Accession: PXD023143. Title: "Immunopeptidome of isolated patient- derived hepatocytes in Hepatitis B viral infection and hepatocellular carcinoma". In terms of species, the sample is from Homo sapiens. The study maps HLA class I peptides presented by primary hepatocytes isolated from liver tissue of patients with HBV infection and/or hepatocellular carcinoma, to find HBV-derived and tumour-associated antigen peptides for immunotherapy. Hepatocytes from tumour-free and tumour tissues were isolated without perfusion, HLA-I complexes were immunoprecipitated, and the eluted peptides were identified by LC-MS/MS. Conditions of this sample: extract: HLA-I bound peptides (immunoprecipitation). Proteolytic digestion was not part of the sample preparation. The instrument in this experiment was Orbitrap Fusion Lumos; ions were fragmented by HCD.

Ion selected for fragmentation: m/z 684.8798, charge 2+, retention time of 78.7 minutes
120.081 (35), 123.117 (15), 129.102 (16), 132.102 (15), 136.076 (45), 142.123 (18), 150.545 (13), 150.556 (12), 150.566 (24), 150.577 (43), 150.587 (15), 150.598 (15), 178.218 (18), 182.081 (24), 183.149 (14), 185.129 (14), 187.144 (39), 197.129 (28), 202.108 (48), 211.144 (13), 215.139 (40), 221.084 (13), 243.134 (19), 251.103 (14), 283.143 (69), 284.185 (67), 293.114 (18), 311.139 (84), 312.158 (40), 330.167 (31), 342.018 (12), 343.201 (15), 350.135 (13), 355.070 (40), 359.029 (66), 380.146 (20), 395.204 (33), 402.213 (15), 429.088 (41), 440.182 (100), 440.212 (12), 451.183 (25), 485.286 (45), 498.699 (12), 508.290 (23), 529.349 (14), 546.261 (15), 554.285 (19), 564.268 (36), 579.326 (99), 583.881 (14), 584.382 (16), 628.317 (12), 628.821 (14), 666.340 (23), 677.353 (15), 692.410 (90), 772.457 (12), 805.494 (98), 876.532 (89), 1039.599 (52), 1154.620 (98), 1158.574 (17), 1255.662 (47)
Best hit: ITDYALIAIGRY (99%)
Modifications: none; Theoretical neutral mass: 1367.7449 Da; Error: +0.1 ppm; Intensity explained: 48%; Order not shown by the fragments: G10-R11
Peak labels: {"immonium Y": 136.08, "y1": 182.08, "int(AL)": 185.13, "a2": 187.14, "b2-H2O": 197.13, "b2": 215.14, "b3-H2O": 312.16, "b3": 330.17, "int(DYA)": 350.14, "int(TDY)": 380.15, "y3": 395.20, "int(TDYA)": 451.18, "y4": 508.29, "b5-H2O": 546.26, "b5": 564.27, "y5": 579.33, "b6": 677.35, "y6": 692.41, "y7": 805.49, "y8": 876.53, "y9": 1039.60, "y10": 1154.62, "y11": 1255.66}